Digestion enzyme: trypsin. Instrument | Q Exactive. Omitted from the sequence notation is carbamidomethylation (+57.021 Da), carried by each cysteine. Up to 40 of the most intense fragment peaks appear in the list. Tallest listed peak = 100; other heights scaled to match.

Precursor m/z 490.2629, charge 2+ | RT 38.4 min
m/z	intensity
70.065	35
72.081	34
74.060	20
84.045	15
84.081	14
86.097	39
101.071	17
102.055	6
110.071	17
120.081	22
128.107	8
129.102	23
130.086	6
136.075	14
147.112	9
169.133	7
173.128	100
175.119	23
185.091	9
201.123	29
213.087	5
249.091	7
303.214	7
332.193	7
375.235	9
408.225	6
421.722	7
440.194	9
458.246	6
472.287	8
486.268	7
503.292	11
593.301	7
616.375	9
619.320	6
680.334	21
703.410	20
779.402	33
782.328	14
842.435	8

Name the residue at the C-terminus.
Lysine [K].

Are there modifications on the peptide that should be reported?
Modifications to report: none.

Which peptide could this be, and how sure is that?
TVVSFNGQK, 0.99

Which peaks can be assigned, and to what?
ion	m/z
y1	147.112
y3	332.193
y5	593.301
y6	680.334
y7	779.402
b2	201.123
y1-H2O	129.102
y1-NH3	130.086
a1	74.060
a2	173.128
immonium V	72.081
immonium Q-NH3	84.045
immonium K-NH3	84.081
immonium Q	101.071
immonium F	120.081
Probable second peptide in the scan: M(+15.99)ESLQSIR/2 at m/z 490.25, with y1 175.119, y3 375.235, y4 503.292, y5 616.375, y6 703.410